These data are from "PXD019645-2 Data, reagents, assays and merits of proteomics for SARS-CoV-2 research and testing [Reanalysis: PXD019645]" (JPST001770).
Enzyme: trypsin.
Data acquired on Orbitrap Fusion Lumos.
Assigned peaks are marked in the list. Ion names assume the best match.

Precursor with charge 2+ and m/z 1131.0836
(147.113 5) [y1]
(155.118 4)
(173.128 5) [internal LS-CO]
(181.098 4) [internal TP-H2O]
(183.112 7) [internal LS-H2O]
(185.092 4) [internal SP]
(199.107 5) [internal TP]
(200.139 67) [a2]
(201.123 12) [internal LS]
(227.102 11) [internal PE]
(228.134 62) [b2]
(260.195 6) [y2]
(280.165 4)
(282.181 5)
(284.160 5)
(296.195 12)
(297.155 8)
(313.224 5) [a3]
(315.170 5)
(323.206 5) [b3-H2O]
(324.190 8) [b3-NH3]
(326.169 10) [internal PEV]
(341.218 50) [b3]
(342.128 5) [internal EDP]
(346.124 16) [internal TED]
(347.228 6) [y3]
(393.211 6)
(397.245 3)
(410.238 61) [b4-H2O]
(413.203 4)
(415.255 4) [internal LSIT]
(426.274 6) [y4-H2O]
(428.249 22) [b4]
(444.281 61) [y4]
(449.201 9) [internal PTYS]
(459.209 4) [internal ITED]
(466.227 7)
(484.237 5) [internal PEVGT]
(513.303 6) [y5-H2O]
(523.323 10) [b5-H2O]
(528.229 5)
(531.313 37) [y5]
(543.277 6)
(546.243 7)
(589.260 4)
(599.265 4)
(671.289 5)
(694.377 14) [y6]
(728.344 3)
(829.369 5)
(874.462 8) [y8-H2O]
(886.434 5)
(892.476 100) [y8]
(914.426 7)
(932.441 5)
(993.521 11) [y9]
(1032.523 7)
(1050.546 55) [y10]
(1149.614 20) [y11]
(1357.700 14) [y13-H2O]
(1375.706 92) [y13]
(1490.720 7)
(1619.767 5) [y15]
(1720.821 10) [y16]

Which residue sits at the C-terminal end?
Lysine [K].

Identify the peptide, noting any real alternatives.
NLLSITEDPEVGTPTYSPSLK
Certainty: confident, 99%

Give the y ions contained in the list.
y1, y2, y3, y4, y5, y6, y8, y9, y10, y11, y13, y15 and y16.

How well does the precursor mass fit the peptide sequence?
Calculated m/z 1131.0810 implies an error of +2.3 ppm.

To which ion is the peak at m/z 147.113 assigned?
The signal at m/z 147.113 is annotated y1: the last residue (K), charge 1+.